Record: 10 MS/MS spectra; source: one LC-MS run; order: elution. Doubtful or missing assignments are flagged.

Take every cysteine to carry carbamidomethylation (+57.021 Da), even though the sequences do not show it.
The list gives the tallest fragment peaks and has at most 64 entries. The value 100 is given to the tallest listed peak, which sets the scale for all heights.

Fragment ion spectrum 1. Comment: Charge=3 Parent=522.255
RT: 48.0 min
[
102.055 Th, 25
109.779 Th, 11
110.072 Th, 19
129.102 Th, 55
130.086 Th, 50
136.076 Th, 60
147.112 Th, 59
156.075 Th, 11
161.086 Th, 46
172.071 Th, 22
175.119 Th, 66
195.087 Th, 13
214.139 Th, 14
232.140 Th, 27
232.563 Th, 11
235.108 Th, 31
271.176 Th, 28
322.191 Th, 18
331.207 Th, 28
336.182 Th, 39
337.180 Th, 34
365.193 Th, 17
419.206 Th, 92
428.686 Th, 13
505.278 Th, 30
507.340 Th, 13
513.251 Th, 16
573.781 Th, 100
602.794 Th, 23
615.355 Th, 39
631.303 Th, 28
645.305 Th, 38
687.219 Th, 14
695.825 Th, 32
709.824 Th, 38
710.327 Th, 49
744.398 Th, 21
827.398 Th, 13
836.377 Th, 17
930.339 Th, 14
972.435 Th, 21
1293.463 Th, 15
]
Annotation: none
Likeliest peptide: not identified

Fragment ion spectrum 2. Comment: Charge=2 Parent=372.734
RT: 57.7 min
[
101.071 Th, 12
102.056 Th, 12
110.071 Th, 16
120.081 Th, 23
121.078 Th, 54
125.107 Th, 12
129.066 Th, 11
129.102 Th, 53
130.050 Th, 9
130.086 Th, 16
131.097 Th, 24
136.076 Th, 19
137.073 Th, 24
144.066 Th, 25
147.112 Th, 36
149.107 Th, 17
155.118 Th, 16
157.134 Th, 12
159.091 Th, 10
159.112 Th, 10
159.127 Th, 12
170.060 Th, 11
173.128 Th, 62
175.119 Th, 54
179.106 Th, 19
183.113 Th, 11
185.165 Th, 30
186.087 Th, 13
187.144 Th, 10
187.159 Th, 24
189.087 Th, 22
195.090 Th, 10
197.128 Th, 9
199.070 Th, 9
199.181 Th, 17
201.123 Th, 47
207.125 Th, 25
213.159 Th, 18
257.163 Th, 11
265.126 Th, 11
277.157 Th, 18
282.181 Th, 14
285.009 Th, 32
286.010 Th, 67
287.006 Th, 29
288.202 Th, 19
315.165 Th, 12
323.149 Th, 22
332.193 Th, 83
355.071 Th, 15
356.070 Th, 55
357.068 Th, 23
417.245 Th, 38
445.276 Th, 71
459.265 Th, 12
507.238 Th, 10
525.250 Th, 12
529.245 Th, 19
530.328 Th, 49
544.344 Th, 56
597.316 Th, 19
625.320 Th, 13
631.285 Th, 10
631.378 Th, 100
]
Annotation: 147.112: y(1) +K | 332.193: y(3) +GQ | 445.276: y(4) +L | 544.344: y(5) +V | 631.378: y(6) +S | 201.123: b(2) +LS | 129.102: y(1)-H2O | 130.086: y(1)-NH3 | 257.163: y(2)-H2O | 315.165: y(3)-NH3 | 183.113: b(2)-H2O | 282.181: b(3)-H2O | 173.128: a(2) | 101.071: Q immonium
Likeliest peptide: LSVLGQK
Estimated confidence: weak, 45%
Other possibilities: LSVIGQK, weak, 45%
The I/L forms fit the peaks equally well.

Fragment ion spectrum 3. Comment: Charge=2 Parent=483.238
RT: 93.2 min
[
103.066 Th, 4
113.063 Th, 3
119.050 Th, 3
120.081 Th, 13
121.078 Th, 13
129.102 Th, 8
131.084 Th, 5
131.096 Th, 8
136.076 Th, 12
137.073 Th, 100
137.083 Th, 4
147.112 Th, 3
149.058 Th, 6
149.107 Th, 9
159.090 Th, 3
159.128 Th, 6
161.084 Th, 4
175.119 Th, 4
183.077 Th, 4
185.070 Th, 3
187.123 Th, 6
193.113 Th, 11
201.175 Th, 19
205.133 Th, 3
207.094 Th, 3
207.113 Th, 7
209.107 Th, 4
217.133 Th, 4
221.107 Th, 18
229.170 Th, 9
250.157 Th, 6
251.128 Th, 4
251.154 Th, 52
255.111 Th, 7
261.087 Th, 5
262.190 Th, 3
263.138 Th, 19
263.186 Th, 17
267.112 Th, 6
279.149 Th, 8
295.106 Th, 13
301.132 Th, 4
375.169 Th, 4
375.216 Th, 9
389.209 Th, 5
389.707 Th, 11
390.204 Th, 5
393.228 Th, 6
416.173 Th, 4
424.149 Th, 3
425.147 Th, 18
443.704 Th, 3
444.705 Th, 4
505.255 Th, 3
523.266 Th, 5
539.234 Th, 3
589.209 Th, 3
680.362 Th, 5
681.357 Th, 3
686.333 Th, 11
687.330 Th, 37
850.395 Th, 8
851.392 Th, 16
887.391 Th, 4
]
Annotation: none
Likeliest peptide: no confident match

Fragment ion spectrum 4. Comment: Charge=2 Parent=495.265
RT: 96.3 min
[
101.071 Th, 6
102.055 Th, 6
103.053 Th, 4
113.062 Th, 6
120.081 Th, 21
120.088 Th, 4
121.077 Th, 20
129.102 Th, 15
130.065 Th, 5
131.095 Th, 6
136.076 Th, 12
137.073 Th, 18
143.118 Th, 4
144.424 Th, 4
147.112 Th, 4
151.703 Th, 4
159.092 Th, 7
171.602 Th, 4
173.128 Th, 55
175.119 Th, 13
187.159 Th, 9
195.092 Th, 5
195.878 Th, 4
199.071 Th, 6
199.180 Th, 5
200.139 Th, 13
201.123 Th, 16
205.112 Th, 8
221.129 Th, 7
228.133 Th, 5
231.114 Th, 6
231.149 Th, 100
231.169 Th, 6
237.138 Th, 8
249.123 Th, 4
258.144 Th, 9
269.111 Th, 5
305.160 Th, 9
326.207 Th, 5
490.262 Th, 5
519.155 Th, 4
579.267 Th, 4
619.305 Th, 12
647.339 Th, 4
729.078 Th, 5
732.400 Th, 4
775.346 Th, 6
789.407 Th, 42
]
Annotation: 175.119: y(1) +R | 490.262: y(4) +DLS | 619.305: y(5) +E | 789.407: y(7) +GI | 201.123: b(2) +TV | 258.144: b(3) +G | 173.128: a(2) | 102.055: E immonium
Likeliest peptide: TVGIEDLSR
Estimated confidence: moderate, 80%
Other possibilities: anything else, very weak, 20%

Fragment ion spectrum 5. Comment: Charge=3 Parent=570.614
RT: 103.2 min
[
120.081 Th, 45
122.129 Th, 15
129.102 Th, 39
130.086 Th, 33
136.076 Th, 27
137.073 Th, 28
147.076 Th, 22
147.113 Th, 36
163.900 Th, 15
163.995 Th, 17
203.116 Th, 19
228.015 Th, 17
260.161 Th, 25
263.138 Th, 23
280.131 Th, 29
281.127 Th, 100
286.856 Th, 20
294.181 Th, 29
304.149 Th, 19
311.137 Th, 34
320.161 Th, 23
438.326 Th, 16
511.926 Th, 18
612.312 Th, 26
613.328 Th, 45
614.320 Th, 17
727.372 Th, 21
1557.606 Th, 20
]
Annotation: 147.113: y(1) +K | 294.181: y(2) +F | 612.312: y(5) +GNF | 613.328: b(5) | 727.372: b(6) +N | 129.102: y(1)-H2O | 130.086: y(1)-NH3 | 120.081: F immonium
Likeliest peptide: LRDLDNQDQGNFFK
Estimated confidence: strong, 90%

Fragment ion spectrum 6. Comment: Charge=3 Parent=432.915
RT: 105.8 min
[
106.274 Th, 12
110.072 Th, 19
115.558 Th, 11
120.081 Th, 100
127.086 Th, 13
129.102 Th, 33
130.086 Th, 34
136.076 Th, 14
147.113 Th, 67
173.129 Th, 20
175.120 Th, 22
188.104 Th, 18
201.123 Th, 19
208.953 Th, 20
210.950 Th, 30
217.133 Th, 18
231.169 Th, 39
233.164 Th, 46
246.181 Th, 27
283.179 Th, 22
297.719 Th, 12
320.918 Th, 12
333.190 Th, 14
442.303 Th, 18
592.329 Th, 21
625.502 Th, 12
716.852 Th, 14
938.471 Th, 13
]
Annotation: 147.113: y(1) +K | 246.181: y(2) +V | 173.129: y(3)++ +V | 442.303: y(4) +P | 592.329: y(10)++ | 129.102: y(1)-H2O | 130.086: y(1)-NH3 | 233.164: a(2) | 110.072: H immonium | 120.081: F immonium
Likeliest peptide: LFNEHTLPVVK
Estimated confidence: strong, 90%

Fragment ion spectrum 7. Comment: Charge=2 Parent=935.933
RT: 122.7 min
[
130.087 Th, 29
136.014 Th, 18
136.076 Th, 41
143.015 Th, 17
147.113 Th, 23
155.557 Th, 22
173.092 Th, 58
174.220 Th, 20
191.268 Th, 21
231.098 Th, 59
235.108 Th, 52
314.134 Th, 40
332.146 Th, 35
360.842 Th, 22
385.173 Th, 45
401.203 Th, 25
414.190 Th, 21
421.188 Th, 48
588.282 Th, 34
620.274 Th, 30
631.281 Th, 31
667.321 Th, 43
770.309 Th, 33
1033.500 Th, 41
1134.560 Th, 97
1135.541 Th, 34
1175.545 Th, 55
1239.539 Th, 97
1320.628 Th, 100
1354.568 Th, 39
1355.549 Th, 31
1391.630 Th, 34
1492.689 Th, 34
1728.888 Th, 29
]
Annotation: 147.113: y(1) +K | 1033.500: y(9) | 1134.560: y(10) +T | 1320.628: y(11) +W | 1492.689: y(13) +TA | 235.108: b(2) +YA | 1354.568: b(12) | 130.087: y(1)-NH3 | 136.076: Y immonium
Likeliest peptide: YAGSTAWTVQECAEAVK
Estimated confidence: strong, 90%

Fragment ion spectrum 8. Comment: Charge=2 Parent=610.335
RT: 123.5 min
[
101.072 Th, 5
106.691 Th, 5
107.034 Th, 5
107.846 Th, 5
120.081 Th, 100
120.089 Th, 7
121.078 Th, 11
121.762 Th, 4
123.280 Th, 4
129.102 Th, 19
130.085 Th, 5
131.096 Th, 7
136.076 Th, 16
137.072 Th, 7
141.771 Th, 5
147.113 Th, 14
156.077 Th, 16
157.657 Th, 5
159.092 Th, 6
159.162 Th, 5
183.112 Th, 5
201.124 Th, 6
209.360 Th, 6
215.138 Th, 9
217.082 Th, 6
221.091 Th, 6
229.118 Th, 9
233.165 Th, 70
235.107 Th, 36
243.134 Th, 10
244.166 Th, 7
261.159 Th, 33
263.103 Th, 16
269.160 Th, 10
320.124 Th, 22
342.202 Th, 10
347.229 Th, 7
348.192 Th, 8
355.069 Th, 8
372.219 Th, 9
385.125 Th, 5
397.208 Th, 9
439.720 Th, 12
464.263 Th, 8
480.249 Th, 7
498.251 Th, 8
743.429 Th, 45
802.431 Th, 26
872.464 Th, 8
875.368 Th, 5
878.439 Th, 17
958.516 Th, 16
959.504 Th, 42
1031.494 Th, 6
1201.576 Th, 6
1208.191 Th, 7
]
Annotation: 147.113: y(1) +K | 347.229: y(3) +TV | 743.429: y(7) | 372.219: y(7)++ | 872.464: y(8) +E | 959.504: y(9) +S | 480.249: y(9)++ | 261.159: b(2) +FL | 348.192: b(3) +S | 129.102: y(1)-H2O | 130.085: y(1)-NH3 | 233.165: a(2) | 183.112: internal-LS-H2O | 201.124: internal-LS | 217.082: internal-SE | 229.118: internal-LD | 397.208: internal-PALD | 120.081: F immonium
Likeliest peptide: FLSEPALDTVK
Estimated confidence: moderate, 65%
Other possibilities: anything else, very weak, 35%

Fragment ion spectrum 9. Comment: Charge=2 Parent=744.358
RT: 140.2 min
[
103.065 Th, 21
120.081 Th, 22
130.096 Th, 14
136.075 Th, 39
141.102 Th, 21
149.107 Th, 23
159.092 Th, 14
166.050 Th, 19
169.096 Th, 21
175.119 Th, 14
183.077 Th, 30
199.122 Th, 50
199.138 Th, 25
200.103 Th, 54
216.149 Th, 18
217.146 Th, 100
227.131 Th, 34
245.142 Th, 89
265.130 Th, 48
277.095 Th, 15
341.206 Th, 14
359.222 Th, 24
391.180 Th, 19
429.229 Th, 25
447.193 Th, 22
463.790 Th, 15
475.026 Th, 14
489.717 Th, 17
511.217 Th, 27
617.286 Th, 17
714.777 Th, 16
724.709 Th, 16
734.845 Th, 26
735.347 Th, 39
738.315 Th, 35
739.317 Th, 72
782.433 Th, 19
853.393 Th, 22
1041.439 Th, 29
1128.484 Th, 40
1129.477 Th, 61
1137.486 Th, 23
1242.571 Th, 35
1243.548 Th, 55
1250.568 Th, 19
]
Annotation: none
Likeliest peptide: not identified

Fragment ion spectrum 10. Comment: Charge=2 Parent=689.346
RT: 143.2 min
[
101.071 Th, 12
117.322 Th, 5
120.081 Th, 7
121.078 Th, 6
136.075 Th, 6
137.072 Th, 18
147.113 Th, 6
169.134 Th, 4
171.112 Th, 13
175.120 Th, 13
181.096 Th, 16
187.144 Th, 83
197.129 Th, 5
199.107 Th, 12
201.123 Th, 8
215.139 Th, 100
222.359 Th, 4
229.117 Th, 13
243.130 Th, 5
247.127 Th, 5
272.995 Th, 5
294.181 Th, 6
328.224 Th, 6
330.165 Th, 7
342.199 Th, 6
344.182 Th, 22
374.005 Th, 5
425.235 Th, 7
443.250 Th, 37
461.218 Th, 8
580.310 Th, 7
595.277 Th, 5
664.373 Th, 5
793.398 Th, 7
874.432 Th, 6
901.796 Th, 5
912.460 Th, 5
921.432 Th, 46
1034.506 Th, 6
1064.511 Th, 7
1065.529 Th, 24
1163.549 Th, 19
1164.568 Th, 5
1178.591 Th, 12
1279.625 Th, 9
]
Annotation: 175.120: y(1) +R | 580.310: y(4) +YLE | 921.432: y(7) +PED | 461.218: y(7)++ | 1034.506: y(8) +L | 1163.549: y(9) +E | 215.139: b(2) +TI | 344.182: b(3) +E | 197.129: b(2)-H2O | 187.144: a(2) | 136.075: Y immonium
Likeliest peptide: TIELPEDYLER
Estimated confidence: moderate, 70%
Other possibilities: anything else, very weak, 30%

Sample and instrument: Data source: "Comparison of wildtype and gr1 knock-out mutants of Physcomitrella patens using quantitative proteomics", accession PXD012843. The origin of the sample is Physcomitrium patens. The sample: material: protonema; treatment: high light; time: 1 h; mixed genotypes: wild type background (plastid roGFP2 sensor line) and gr1 knockout. Digest: trypsin. Instrument: Q Exactive, HCD.